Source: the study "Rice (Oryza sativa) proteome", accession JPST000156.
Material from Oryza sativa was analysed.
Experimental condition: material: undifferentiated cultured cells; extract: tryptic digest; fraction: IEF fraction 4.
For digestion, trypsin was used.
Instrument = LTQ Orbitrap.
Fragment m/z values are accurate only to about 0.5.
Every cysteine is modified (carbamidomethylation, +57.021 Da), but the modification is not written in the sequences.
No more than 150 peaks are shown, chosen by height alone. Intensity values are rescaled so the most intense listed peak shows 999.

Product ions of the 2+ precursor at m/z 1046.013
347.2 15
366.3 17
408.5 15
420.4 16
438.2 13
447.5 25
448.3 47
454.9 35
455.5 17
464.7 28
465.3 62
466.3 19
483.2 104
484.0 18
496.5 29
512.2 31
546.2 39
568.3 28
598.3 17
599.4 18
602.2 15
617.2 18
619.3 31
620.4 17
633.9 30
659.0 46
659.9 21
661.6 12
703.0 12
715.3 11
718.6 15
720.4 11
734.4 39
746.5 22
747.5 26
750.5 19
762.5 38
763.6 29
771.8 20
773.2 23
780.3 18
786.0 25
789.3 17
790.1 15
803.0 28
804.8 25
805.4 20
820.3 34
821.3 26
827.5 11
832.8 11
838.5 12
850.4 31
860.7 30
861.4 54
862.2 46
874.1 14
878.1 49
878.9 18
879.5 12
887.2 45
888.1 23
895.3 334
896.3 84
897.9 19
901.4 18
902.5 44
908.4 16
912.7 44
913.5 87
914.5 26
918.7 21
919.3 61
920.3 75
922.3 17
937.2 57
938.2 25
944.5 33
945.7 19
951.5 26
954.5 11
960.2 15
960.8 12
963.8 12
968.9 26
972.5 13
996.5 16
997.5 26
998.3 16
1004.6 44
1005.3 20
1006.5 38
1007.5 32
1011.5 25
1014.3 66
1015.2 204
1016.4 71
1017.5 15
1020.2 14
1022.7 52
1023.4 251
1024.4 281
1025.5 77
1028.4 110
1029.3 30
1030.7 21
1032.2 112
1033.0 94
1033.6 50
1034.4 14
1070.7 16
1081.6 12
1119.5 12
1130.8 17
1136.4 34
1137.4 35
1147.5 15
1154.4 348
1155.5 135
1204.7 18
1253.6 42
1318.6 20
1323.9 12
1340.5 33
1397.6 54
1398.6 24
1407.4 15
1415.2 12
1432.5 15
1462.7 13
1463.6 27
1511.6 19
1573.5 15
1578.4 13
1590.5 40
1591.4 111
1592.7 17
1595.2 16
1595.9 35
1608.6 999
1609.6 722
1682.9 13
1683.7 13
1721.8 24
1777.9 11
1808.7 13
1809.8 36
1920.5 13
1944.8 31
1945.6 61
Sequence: GPQSLPNGSVLPGNNYSFDK - 0.99
Chemical formula: C92H139N25O31
Monoisotopic mass: 2090.0069 Da
Bonds covered: 13 of 19
Neutral mass: 2090.011 Da
Order not fixed by the main ion series: G1-P2, Q3-S4, P6-N7, L11-P12, S17-D19
What each peak is:
- 1608.6: y15
- 1609.6: y15 M+1
- 1154.4: y10
- 1024.4: y9-NH3
- 1023.4: y9-H2O
- 1155.5: y10 M+1
- 1032.2: b11-H2O
- 1591.4: y15-NH3
- 483.2: b5
- 1033.0: b11-H2O M+1
- 1025.5: y9-NH3 M+1
- 920.3: b10-NH3
- 919.3: b10-H2O
- 937.2: b10
- 861.4: y16++
- 1397.6: y13
- 659.0: y5
- 887.2: y7
- 1253.6: y11
- 1137.4: y10-NH3
- 1595.9: b16
- 1136.4: y10-H2O
- 820.3: b9-H2O
- 1340.5: y12
- 944.5: y8
- 1944.8: b19
- 968.9: y18++
- 938.2: b10 M+1
- 804.8: y15++
- 1721.8: y16
- 1398.6: y13 M+1
- 888.1: y7 M+1
- 773.2: y6
- 659.9: y5 M+1
- 945.7: y8 M+1
- 484.0: b5 M+1